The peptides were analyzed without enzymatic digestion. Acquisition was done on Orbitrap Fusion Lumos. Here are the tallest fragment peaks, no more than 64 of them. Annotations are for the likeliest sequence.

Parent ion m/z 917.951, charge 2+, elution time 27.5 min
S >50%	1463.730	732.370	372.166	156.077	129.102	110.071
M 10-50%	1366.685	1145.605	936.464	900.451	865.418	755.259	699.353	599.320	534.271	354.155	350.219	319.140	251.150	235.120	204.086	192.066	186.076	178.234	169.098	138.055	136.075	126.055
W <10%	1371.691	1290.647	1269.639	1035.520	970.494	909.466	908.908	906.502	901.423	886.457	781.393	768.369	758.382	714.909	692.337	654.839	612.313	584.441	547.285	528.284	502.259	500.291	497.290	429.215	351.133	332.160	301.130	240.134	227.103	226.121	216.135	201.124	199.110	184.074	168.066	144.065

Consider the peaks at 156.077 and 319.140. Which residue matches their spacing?
The gap is 163.063, which matches tyrosine (Y), residue mass 163.063.

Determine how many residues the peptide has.
It contains 16 residues.

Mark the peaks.
  110.071 immonium H
  136.075 immonium Y
  156.077 y1
  169.098 internal PA
  216.135 internal SK
  235.120 internal HP
  240.134 internal APA
  301.130 y2-H2O
  319.140 y2
  332.160 internal PAY
  354.155 b3-H2O
  372.166 b3
  429.215 internal PPAY
  528.284 internal PPAYV
  534.271 y4
  547.285 internal PAYSK
  599.320 internal PPAYVA
  732.370 y13 2+
  768.369 y6
  865.418 y7
  936.464 y8
  970.494 b9
  1035.520 y9
  1269.639 y11
  1366.685 y12
  1463.730 y13

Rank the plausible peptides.
AYHPPAYVAPAYSKYH
Est. probability: 0.99

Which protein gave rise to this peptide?
Uncharacterized protein LOC103515362 (LOC103515362, A0A1S3DBS1), residues 164 to 179.

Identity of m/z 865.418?
m/z 865.418: y7, the last 7 residues (PAYSKYH), charge 1+.

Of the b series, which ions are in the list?
b3 and b9.

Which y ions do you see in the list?
y1, y2, y4, y6, y7, y8, y9, y11, y12 and y13.